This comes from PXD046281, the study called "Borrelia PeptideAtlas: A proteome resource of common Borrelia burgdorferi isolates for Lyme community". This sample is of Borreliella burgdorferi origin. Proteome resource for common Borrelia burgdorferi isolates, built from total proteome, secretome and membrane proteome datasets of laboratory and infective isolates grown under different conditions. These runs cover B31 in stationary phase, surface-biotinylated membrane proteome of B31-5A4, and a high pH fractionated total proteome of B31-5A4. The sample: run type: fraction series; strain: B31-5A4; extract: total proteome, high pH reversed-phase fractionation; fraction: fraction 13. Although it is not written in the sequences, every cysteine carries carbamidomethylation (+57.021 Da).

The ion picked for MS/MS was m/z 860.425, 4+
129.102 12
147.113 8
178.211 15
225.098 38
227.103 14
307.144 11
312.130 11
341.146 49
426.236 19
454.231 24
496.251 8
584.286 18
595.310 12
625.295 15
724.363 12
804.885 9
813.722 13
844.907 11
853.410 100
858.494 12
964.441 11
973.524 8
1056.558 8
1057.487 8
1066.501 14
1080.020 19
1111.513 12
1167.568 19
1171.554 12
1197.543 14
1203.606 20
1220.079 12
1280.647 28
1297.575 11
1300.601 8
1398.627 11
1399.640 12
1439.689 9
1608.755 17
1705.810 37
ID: none found
Measured neutral mass: 3437.671 Da